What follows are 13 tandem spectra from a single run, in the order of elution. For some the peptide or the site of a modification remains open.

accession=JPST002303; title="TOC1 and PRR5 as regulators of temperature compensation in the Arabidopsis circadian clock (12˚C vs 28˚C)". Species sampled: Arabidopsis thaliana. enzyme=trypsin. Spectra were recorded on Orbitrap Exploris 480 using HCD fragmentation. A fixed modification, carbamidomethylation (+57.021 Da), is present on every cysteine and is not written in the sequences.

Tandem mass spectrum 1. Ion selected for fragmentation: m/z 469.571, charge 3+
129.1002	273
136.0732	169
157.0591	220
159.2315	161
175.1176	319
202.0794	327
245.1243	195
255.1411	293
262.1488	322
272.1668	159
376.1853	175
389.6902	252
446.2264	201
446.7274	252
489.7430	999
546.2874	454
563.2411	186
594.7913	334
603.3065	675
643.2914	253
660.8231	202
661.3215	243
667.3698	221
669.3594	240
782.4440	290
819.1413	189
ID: SNNLSIRGESSSR 99%
Theoretical neutral mass: 1405.6910 Da
Intensity explained: 54%
Measured neutral mass: 1405.691 Da
Explained peaks: {"175.1176": "y1", "202.0794": "b2", "245.1243": "y2-NH3", "262.1488": "y2", "389.6902": "y7(2+)", "446.2264": "y8(2+)", "489.7430": "y9(2+)", "546.2874": "y10(2+)", "594.7913": "y11-NH3(2+)", "603.3065": "y11(2+)"}

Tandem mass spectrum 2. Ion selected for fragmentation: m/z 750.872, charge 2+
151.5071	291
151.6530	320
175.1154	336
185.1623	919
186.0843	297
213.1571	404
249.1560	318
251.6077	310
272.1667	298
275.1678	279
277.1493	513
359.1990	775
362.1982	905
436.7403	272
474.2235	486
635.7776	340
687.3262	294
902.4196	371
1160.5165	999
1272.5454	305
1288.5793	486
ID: IVQGSNNTNVDSPR 90%
Theoretical neutral mass: 1499.7328 Da
Intensity explained: 63%
Measured neutral mass: 1499.729 Da
Explained peaks: {"175.1154": "y1", "185.1623": "a2", "186.0843": "internal-QG", "213.1571": "b2", "272.1667": "y2", "359.1990": "y3", "474.2235": "y4", "635.7776": "y12-H2O(2+)", "687.3262": "y6", "902.4196": "y8", "1160.5165": "y11", "1288.5793": "y12"}

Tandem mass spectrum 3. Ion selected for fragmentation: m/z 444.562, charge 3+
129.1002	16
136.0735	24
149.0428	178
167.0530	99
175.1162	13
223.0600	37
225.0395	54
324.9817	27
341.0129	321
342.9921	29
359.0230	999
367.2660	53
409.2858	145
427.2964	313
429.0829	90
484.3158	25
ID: YDDRGSGPPLVR 60%
Measured neutral mass: 1330.664 Da
Explained peaks: {"136.0735": "Y immonium", "175.1162": "y1", "484.3158": "y4"}

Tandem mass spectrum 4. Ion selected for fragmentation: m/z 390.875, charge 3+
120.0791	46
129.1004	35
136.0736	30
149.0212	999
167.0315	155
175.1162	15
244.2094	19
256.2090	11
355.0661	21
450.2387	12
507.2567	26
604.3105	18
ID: FKYQPGQFR 90%
Theoretical neutral mass: 1169.5982 Da
Intensity explained: 9%
Measured neutral mass: 1169.603 Da
Explained peaks: {"120.0791": "F immonium", "136.0736": "Y immonium", "175.1162": "y1", "450.2387": "y3", "604.3105": "y5"}

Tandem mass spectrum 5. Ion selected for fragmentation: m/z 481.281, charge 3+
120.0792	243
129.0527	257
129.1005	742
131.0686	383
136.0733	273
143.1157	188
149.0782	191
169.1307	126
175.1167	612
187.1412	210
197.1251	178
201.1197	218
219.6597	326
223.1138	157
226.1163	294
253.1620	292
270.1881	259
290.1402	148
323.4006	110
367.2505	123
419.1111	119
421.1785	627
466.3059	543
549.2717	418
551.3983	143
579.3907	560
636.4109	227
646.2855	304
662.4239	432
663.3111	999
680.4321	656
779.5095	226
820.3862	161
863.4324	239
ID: IRPVLTVNKMDR 99%
Theoretical neutral mass: 1440.8235 Da
Intensity explained: 62%
Measured neutral mass: 1440.821 Da
Explained peaks: {"169.1307": "internal-PV-CO", "175.1167": "y1", "197.1251": "internal-PV", "201.1197": "internal-TV", "253.1620": "b2-NH3", "270.1881": "b2", "290.1402": "y2", "421.1785": "y3", "466.3059": "b4", "549.2717": "y4", "579.3907": "b5", "646.2855": "y5-NH3", "662.4239": "b6-H2O", "663.3111": "y5", "680.4321": "b6", "779.5095": "b7", "863.4324": "y7"}

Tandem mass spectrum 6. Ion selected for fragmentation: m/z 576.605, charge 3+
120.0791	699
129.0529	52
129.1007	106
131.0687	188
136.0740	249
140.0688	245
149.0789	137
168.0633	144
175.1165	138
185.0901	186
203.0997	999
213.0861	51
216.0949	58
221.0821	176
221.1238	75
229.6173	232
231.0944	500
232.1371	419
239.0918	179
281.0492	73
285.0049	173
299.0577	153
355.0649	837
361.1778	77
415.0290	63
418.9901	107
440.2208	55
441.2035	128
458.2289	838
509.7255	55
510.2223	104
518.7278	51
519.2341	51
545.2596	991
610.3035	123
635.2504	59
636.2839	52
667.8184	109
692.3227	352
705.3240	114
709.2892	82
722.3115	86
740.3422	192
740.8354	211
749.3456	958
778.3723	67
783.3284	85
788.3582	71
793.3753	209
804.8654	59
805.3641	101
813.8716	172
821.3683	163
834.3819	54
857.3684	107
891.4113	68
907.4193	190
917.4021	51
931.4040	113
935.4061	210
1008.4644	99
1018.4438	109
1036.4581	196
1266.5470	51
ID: TEYDRGVNTFSPEGR 99%
Theoretical neutral mass: 1726.7911 Da
Intensity explained: 72%
Measured neutral mass: 1726.793 Da
Explained peaks: {"120.0791": "F immonium", "136.0740": "Y immonium", "175.1165": "y1", "185.0901": "internal-SP", "203.0997": "a2", "213.0861": "b2-H2O", "216.0949": "internal-NT", "229.6173": "y4(2+)", "231.0944": "b2", "232.1371": "y2", "361.1778": "y3", "440.2208": "y4-H2O", "441.2035": "y4-NH3", "458.2289": "y4", "509.7255": "b9-H2O(2+)", "510.2223": "b9-NH3(2+)", "518.7278": "b9(2+)", "519.2341": "b9(2+) iso1", "545.2596": "y5", "610.3035": "y11(2+)", "667.8184": "y12(2+)", "692.3227": "y6", "740.3422": "y13-H2O(2+)", "740.8354": "y13-NH3(2+)", "749.3456": "y13(2+)", "793.3753": "y7", "804.8654": "y14-H2O(2+)", "805.3641": "y14-NH3(2+)", "813.8716": "y14(2+)", "821.3683": "b7", "907.4193": "y8", "917.4021": "b8-H2O", "935.4061": "b8", "1008.4644": "a9", "1018.4438": "b9-H2O", "1036.4581": "b9"}

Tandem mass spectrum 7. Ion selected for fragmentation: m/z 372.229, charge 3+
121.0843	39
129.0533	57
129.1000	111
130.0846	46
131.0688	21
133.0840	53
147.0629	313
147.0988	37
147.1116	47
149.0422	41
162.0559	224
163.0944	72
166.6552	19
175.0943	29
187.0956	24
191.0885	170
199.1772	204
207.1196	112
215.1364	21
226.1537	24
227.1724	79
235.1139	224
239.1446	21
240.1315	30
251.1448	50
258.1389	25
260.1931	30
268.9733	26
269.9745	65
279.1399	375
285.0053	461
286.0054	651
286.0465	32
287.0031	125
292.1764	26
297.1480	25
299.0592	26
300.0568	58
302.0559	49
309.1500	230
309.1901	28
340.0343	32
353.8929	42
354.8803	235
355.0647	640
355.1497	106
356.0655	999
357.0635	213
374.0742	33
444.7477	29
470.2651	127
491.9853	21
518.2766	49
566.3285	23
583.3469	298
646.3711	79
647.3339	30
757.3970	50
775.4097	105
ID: LLIEKEELK 90%
Theoretical neutral mass: 1113.6645 Da
Intensity explained: 11%
Measured neutral mass: 1113.665 Da
Explained peaks: {"129.1000": "y1-H2O", "130.0846": "y1-NH3", "147.1116": "y1", "199.1772": "a2", "227.1724": "b2", "260.1931": "y2", "444.7477": "y7(2+)", "518.2766": "y4", "646.3711": "y5", "757.3970": "y6-H2O", "775.4097": "y6"}

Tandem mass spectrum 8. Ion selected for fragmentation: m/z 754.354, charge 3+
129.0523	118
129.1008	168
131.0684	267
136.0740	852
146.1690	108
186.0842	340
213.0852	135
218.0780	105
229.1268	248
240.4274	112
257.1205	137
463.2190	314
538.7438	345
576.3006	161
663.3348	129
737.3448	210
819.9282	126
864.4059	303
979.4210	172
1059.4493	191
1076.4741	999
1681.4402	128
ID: GAGAPGSAPAPSTYPDNSSLSSNR 90%
Theoretical neutral mass: 2260.0356 Da
Intensity explained: 80%
Measured neutral mass: 2260.040 Da
Explained peaks: {"136.0740": "Y immonium", "186.0842": "b3", "213.0852": "internal-PD", "229.1268": "a4", "257.1205": "b4", "463.2190": "y4", "538.7438": "y10(2+)", "576.3006": "y5", "663.3348": "y6", "737.3448": "b10", "864.4059": "y8", "979.4210": "y9", "1059.4493": "y10-NH3", "1076.4741": "y10"}

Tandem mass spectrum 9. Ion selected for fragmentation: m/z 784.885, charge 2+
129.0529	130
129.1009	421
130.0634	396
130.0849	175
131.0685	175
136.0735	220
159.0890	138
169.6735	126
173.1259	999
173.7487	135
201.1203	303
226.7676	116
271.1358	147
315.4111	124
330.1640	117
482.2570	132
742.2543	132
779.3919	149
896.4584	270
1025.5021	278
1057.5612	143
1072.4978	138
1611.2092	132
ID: TVEDVETVDVYTAK 90%
Theoretical neutral mass: 1567.7617 Da
Intensity explained: 57%
Measured neutral mass: 1567.755 Da
Explained peaks: {"129.1009": "y1-H2O", "130.0849": "y1-NH3", "136.0735": "Y immonium", "173.1259": "a2", "201.1203": "b2", "330.1640": "b3", "482.2570": "y4", "896.4584": "y8", "1025.5021": "y9"}

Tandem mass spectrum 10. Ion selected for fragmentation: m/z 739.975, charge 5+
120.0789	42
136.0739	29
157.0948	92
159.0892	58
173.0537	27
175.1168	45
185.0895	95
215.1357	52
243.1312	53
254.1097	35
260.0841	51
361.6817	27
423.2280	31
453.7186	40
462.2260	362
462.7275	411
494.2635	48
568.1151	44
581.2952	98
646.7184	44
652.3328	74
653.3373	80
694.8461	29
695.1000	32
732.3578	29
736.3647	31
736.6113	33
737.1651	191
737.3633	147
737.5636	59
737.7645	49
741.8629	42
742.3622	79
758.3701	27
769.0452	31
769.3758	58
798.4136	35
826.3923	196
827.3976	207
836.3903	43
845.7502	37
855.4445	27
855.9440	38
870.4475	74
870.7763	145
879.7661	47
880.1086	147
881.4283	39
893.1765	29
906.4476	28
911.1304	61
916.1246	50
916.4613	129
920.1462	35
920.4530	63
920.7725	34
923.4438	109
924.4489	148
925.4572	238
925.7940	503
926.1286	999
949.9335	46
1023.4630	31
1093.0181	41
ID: IELDLSLRRPNASENQSSGDRPSLHPSSASAFTR 60%
Measured neutral mass: 3694.839 Da
Explained peaks: {"120.0789": "F immonium", "175.1168": "y1", "215.1357": "a2", "243.1312": "b2", "423.2280": "y3", "462.2260": "y9(2+)", "462.7275": "y9(2+) iso1", "494.2635": "y4", "581.2952": "y5", "652.3328": "y6", "653.3373": "b6-H2O", "736.3647": "precursor-H2O(5+)", "826.3923": "y8", "827.3976": "y8 iso1", "923.4438": "y9"}

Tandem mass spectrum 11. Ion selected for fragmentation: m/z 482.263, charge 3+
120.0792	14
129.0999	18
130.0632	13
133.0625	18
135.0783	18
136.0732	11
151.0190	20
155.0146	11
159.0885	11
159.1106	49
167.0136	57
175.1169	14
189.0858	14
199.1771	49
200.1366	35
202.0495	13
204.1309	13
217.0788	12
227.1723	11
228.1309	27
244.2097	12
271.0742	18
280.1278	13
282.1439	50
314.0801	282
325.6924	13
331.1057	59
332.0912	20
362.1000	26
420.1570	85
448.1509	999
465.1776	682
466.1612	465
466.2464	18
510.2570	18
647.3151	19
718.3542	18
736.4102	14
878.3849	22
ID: LLLNLCAHSFTR 90%
Theoretical neutral mass: 1443.7657 Da
Intensity explained: 5%
Measured neutral mass: 1443.767 Da
Explained peaks: {"120.0792": "F immonium", "175.1169": "y1", "199.1771": "a2", "227.1723": "b2", "510.2570": "y4", "647.3151": "y5", "718.3542": "y6", "878.3849": "y7"}

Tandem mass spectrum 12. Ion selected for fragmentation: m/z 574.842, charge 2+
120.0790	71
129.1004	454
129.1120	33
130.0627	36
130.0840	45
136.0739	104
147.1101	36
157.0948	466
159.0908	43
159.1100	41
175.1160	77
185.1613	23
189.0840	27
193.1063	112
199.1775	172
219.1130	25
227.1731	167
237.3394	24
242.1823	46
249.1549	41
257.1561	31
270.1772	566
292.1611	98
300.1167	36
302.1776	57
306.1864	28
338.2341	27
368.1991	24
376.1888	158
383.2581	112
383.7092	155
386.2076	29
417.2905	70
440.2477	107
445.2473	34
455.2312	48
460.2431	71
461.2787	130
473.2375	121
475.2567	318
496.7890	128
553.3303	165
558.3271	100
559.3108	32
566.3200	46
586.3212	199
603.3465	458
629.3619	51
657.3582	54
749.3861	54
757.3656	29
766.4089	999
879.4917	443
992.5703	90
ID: VGLLSRFQTK 90%
Theoretical neutral mass: 1147.6713 Da
Intensity explained: 59%
Measured neutral mass: 1147.669 Da
Explained peaks: {"120.0790": "F immonium", "129.1004": "a2", "129.1120": "R immonium", "130.0840": "y1-NH3", "147.1101": "y1", "157.0948": "b2", "199.1775": "internal-LL-CO", "227.1731": "internal-LL", "242.1823": "a3", "270.1772": "b3", "383.2581": "b4", "383.7092": "y6(2+)", "440.2477": "y7(2+)", "496.7890": "y8(2+)", "566.3200": "precursor-NH3(2+)", "749.3861": "y6-NH3", "766.4089": "y6", "879.4917": "y7", "992.5703": "y8"}

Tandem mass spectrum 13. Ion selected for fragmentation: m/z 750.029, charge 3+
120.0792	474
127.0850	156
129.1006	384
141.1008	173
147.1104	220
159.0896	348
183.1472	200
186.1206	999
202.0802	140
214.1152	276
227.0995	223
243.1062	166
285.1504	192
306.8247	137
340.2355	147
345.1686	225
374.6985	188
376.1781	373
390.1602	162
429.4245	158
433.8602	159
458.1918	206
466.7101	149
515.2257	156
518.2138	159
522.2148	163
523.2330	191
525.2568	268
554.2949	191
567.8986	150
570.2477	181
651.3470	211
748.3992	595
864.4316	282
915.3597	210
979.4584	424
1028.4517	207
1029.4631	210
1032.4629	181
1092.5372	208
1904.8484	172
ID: LPSAHTCFNQLDLPEYQSK 90%
Theoretical neutral mass: 2247.0630 Da
Intensity explained: 38%
Measured neutral mass: 2247.065 Da
Explained peaks: {"120.0792": "F immonium", "129.1006": "y1-H2O", "147.1104": "y1", "183.1472": "a2", "345.1686": "y3-NH3", "376.1781": "y6(2+)", "390.1602": "internal-PEY", "518.2138": "internal-PEYQ", "525.2568": "y4", "864.4316": "y7", "979.4584": "y8", "1028.4517": "b9", "1029.4631": "b9 iso1", "1092.5372": "y9"}